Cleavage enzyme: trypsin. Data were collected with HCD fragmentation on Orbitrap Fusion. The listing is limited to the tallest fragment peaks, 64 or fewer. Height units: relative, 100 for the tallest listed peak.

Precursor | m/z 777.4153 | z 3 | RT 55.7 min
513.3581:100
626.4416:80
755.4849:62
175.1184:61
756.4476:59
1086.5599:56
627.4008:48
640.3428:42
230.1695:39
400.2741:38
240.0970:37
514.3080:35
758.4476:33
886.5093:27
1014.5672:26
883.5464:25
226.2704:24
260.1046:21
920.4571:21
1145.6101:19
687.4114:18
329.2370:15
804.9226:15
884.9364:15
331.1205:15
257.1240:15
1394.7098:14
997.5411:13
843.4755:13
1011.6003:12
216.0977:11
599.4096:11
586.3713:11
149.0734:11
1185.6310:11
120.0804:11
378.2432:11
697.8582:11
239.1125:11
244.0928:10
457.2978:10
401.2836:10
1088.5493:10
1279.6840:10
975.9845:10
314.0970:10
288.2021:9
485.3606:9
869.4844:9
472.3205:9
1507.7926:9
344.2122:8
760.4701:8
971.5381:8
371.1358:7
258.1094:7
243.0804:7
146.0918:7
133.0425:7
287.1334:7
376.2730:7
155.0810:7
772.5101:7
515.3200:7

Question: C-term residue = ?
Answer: Arginine, written R.

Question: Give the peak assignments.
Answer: 175.1184: y1, 288.2021: y2, 401.2836: y3, 472.3205: y4, 586.3713: y5, 687.4114: y6, 758.4476: y7, 886.5093: y8, 1014.5672: y9, 1145.6101: y10, 344.2122: b1, 457.2978: b2, 627.4008: b4, 756.4476: b5, 843.4755: b6, 971.5381: b7, 1086.5599: b8, 1185.6310: b9, 869.4844: y8-NH3, 997.5411: y9-NH3, 599.4096: a4, 287.1334: int(ATN), 230.1695: whole tag

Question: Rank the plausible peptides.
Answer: (+229.16)-NLGIESQDVMQQATNAILR [confident]

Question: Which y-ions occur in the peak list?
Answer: y1, y2, y3, y4, y5, y6, y7, y8, y9 and y10.

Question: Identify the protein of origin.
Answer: Probable ATP-dependent RNA helicase DDX46 (DDX46, Q7L014), residues 864 to 882.

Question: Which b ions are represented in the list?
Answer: b1, b2, b4, b5, b6, b7, b8 and b9.

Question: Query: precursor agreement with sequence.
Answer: The m/z should be 777.4160 in theory, so the error is -0.9 ppm.